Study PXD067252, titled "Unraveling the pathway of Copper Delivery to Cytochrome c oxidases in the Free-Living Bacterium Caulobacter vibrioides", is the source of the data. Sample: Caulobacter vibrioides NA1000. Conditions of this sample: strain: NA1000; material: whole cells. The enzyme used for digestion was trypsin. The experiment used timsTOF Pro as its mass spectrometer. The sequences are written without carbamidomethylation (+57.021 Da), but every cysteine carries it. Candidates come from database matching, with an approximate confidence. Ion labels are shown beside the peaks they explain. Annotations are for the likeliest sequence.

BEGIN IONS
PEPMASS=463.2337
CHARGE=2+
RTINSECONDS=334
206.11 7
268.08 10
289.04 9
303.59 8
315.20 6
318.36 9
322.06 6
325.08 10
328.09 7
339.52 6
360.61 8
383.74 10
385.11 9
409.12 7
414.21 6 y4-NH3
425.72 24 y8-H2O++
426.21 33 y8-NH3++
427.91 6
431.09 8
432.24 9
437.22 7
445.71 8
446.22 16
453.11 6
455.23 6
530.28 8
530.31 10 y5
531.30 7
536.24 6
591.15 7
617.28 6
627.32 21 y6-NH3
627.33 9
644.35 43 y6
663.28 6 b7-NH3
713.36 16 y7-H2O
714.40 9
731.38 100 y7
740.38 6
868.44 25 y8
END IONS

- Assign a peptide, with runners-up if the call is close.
  GHSNVQGAR, 0.99

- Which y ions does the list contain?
  y5, y6, y7 and y8.